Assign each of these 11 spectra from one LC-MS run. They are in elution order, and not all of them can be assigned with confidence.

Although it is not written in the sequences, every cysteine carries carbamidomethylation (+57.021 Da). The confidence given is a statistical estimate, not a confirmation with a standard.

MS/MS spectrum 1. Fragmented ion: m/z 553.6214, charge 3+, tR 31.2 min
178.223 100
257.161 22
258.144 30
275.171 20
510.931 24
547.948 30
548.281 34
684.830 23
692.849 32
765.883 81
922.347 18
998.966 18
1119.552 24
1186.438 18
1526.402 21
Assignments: 275.171 y2 +QK, 1119.552 y8, 765.883 y12++, 692.849 b11++, 257.161 y2-H2O, 258.144 y2-NH3, 547.948 p-NH3+++, 548.281 p-NH3+++ iso1
Assignment: KPEGKPDQK[+114.0429]FDQK
Est. probability: 0.85
Formula: C72H115N21O24; Calculated monoisotopic mass: 1657.8424 Da; Protein's organism: Homo sapiens

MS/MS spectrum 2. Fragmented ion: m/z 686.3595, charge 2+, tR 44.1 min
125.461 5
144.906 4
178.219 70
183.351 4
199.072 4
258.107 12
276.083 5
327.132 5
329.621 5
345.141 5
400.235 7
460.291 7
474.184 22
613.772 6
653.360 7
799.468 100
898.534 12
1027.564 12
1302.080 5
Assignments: 460.291 y3 +K[+114.0429]AK, 799.468 y6 +PLE, 400.235 y6++, 898.534 y7 +V, 1027.564 y8 +E, 345.141 b3 +DTQ, 474.184 b4 +E, 199.072 b2-H2O, 327.132 b3-H2O, 258.107 internal QE, 653.360 internal PLEK[+114.0429]A
Assignment: DTQEVPLEK[+114.0429]AK
Est. probability: 0.85
Formula: C58H98N16O22; Calculated monoisotopic mass: 1370.7042 Da

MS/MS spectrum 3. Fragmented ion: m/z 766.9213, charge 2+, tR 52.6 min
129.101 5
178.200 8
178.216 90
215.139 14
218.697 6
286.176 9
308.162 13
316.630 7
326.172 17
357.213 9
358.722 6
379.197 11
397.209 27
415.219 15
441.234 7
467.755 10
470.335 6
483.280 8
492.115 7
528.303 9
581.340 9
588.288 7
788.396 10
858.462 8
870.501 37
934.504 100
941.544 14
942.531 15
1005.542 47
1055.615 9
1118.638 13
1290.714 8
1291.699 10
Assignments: 934.504 y7, 467.755 y7++, 1005.542 y8 +A, 1290.714 y11 +TAL, 415.219 b4, 528.303 b5 +L, 129.101 y1-H2O, 870.501 y7-CH4SO, 941.544 y8-CH4SO, 326.172 b3-H2O, 397.209 b4-H2O, 215.139 a2, 286.176 internal ITA, 357.213 internal TALA, 788.396 internal PSTM[+15.9949]K[+114.0429]I
Assignment: EITALAPSTM[+15.9949]K[+114.0429]IK
Est. probability: 0.85
Formula: C66H117N17O22S; Calculated monoisotopic mass: 1531.8280 Da

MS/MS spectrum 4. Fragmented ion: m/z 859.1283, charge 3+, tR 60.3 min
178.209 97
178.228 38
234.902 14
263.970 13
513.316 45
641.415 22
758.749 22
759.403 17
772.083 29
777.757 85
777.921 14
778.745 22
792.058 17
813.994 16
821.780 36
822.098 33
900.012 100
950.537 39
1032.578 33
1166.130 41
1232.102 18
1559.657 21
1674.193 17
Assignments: 513.316 y4, 641.415 y5 +K, 900.012 y14++, 950.537 y15++ +T, 758.749 y18+++ +PNY, 1166.130 y19++ +G, 777.757 y19+++
Assignment: IMGPNYTPGK[+114.0429]KEDLYLKPIQR
Est. probability: 0.45
Other contenders: IMGPNYTPGKK[+114.0429]EDLYLKPIQR 0.40
Protein's organism: Homo sapiens

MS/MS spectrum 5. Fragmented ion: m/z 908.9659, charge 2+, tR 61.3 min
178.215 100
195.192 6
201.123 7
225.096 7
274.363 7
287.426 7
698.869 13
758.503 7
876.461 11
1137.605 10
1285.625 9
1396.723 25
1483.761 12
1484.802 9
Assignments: 876.461 y7, 1396.723 y11, 698.869 y11++, 1483.761 y12 +S
Assignment: GYISPYFINTSK[+114.0429]GQK
Est. probability: 0.55
Other contenders: GYISPYFINTSKGQK[+114.0429] 0.05

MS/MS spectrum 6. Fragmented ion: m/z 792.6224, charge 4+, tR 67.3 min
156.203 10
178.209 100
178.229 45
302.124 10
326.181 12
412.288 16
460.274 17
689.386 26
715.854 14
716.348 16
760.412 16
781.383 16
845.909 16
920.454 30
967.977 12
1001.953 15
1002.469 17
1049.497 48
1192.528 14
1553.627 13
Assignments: 460.274 y4, 689.386 y6 +TQ, 760.412 y7 +A, 920.454 y8 +C, 1049.497 y9 +E, 412.288 b4, 715.854 b12++, 781.383 b13++ +M, 1001.953 b17-NH3++
Assignment: KAVIK[+114.0429]NADMSEEMQQDSVECATQALEK
Est. probability: 0.80
Other contenders: K[+114.0429]AVIKNADMSEEMQQDSVECATQALEK 0.10
Protein's organism: Homo sapiens

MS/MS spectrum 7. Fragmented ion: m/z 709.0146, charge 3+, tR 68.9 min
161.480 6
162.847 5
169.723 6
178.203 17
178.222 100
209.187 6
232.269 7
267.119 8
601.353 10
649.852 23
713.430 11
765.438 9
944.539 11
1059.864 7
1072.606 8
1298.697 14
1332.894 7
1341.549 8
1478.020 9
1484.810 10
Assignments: 944.539 y7, 1072.606 y8 +Q, 1298.697 y10 +PE, 649.852 y10++, 1484.810 y12 +SV, 267.119 a2
Assignment: YMSQMSVPEQAELEK[+114.0429]LK
Est. probability: 0.85
Other contenders: YMSQMSVPEQAELEKLK[+114.0429] 0.05
Formula: C91H149N23O31S2; Calculated monoisotopic mass: 2124.0231 Da; Protein's organism: Homo sapiens

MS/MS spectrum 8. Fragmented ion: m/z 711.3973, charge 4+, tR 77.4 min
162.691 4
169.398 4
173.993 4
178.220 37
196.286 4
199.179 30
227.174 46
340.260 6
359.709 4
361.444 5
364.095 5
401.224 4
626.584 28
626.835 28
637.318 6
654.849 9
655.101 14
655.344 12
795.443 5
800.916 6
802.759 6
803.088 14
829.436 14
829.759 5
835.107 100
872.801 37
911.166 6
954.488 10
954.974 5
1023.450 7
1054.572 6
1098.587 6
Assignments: 1098.587 y9, 800.916 y14++, 954.488 y17++ +HAV, 802.759 y22+++, 835.107 y23+++ +P, 626.584 y23++++, 872.801 y24+++ +L, 654.849 y24++++, 227.174 b2 +LL, 340.260 b3 +L, 199.179 a2, 626.835 y23++++ iso1, 655.101 y24++++ iso1, 803.088 y22+++ iso1
Assignment: LLLPGELAKHAVSEGTKAVTK[+114.0429]YTSSK
Est. probability: 0.35
Other contenders: LLLPGELAKHAVSEGTK[+114.0429]AVTKYTSSK 0.15; LLLPGELAKHAVSEGTKAVTKYTSSK[+114.0429] 0.10

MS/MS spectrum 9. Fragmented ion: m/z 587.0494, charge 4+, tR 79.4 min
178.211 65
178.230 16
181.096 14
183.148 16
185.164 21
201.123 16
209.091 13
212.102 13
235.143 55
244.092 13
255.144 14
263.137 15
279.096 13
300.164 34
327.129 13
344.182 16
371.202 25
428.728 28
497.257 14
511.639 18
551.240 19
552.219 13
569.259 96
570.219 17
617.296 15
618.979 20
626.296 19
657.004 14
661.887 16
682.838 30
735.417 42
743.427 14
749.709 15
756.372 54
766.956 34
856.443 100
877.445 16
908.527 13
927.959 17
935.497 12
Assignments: 856.443 y8, 428.728 y8++, 497.257 y9++ +H, 626.296 y11++ +EE, 682.838 y12++ +L, 756.372 y13++ +F, 877.445 y14++ +K[+114.0429], 927.959 y15++ +T, 618.979 y15+++, 263.137 b2 +VY, 617.296 y11-H2O++, 235.143 a2, 212.102 internal PGG, 244.092 internal GGE, 279.096 internal YD
Assignment: VYDLTK[+114.0429]FLEEHPGGEEVLR
Est. probability: 0.90
Formula: C105H161N27O34; Calculated monoisotopic mass: 2344.1699 Da; Protein's organism: Homo sapiens

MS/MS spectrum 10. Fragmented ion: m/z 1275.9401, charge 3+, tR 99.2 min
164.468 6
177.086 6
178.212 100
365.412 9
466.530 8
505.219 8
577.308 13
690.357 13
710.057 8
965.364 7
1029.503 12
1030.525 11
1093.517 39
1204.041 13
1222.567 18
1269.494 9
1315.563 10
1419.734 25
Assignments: 577.308 y4, 1093.517 y9, 1222.567 y10 +E, 1204.041 y21++, 690.357 b5, 1419.734 b12
Assignment: K[+114.0429]IGYNPDTVAFVPISGWNGDNMLEPSANM[+15.9949]PWFK
Est. probability: 0.60

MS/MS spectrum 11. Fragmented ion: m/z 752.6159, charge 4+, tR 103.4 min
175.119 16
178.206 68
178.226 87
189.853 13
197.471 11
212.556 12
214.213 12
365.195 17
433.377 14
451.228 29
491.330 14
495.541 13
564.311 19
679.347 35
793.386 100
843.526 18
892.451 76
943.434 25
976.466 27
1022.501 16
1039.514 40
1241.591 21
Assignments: 175.119 y1 +R, 451.228 y3 +FE, 564.311 y4 +I, 679.347 y5 +D, 793.386 y6 +N, 892.451 y7 +V, 1039.514 y8 +F, 365.195 b3 +QVH, 1022.501 b10, 976.466 b18-NH3++
Assignment: QVHPDTGISSK[+114.0429]AMGIMNSFVNDIFER
Est. probability: 0.90
Formula: C129H203N37O42S2; Calculated monoisotopic mass: 3006.4328 Da

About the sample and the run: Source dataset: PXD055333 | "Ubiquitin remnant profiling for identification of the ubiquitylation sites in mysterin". Sample source (organism): Homo sapiens. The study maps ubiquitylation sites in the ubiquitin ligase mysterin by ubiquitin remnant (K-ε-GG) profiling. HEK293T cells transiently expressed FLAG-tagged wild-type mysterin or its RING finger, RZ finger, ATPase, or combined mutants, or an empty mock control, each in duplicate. Experimental condition: strain: HEK293T; material: cells; genotype: mysterin wild type overexpression; extract: K-ε-GG ubiquitin remnant peptide enrichment. The digestion used trypsin. Mass spectrometer: Orbitrap Fusion Lumos. Fragmentation method: HCD.